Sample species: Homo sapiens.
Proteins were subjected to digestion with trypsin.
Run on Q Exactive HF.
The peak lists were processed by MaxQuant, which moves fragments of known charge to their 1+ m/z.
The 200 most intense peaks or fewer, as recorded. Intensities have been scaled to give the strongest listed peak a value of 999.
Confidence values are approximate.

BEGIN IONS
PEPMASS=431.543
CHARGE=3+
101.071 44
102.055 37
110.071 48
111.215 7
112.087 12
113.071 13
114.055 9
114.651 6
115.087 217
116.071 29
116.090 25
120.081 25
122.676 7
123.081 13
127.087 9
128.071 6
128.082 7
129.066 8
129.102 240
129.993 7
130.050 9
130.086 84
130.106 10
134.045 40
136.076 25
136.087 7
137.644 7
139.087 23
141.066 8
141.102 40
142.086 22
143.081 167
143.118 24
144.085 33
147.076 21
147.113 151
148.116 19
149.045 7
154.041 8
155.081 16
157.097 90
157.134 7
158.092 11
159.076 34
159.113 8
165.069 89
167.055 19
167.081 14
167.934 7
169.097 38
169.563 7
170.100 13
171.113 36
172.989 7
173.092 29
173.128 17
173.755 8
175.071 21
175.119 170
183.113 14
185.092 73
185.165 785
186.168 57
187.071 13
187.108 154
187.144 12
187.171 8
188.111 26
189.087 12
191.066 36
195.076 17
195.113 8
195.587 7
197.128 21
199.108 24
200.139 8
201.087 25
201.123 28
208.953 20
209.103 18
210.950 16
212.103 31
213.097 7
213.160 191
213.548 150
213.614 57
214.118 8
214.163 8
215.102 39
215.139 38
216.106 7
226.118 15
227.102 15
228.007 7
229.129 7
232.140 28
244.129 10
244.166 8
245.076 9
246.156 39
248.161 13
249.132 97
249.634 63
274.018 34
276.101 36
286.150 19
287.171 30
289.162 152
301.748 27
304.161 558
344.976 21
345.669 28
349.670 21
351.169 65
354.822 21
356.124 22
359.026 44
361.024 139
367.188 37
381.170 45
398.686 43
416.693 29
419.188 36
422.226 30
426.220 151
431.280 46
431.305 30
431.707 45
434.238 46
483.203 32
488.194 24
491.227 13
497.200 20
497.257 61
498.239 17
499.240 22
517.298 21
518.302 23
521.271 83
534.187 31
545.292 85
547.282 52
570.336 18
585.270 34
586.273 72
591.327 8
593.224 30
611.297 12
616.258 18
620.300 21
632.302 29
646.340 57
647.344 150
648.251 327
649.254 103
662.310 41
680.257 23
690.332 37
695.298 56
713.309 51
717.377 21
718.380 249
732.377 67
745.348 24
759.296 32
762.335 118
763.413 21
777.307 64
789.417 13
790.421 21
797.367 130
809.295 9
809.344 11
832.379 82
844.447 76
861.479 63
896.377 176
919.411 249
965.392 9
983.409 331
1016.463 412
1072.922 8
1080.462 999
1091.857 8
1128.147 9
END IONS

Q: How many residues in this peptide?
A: It has 11 residues.

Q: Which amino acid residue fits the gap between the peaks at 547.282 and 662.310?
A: The peaks are 115.028 apart, matching aspartate (D) with residue mass 115.027.

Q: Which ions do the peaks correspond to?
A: 175.119: y(1) +R, 304.161: y(2) +E, 419.188: y(3) +D, 547.282: y(4) +K, 662.310: y(5) +D, 809.344: y(6) +M[Oxidation], 896.377: y(7) +S, 983.409: y(8) +S, 1080.462: y(9) +P, 213.160: b(2) +VL, 158.092: y(1)-NH3, 286.150: y(2)-H2O, 745.348: y(6)-CH4SO, 832.379: y(7)-CH4SO, 919.411: y(8)-CH4SO, 965.392: y(8)-H2O, 483.203: y(8)-H2O++, 1016.463: y(9)-CH4SO, 185.165: a(2), 534.187: int(PSSM[Oxidation]D), 102.055: immonium E, 112.087: immonium R-NH3, 186.168: a(2) iso1

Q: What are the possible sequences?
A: VLPSSM[Oxidation]DKDER 0.99

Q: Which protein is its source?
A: Uncharacterized protein KIAA1671 (KIAA1671, Q9BY89), residues 1771 to 1781.

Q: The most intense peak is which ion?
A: Peak at m/z 1080.462, assigned y(9): the last 9 residues (PSSMDKDER), charge 1+.

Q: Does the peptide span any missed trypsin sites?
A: Cleavage did not occur after K8; the total is 1.